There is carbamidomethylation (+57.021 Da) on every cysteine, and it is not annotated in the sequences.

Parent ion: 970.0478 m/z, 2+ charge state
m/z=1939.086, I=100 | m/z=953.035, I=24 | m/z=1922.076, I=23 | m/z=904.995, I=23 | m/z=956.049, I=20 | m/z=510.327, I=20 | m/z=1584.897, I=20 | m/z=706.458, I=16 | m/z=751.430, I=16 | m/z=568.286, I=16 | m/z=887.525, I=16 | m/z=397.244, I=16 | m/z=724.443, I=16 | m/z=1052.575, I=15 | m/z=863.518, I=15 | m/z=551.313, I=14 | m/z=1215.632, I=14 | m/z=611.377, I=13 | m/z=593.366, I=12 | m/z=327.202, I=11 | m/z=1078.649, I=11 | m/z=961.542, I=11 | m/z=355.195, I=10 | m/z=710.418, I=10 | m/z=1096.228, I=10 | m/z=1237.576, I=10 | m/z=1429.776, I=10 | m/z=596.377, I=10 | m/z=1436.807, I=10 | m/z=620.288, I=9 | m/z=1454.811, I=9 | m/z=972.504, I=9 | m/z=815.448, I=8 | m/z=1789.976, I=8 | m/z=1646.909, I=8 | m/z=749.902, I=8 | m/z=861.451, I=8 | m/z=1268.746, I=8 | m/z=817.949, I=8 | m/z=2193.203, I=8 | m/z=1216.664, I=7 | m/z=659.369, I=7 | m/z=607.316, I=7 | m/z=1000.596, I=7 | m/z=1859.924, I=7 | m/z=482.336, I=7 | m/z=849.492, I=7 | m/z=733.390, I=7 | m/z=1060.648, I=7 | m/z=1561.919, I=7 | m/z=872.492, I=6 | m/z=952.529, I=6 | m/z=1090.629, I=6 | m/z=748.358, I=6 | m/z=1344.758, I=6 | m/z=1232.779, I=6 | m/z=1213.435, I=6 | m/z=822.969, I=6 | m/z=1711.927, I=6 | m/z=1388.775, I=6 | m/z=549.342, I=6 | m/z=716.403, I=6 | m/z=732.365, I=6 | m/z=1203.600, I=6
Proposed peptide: no confident match
Neutral mass: 1938.081 Da

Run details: The sample analysed here came from Homo sapiens. Proteolysis was carried out with trypsin. Measurements were performed with maXis as the instrument.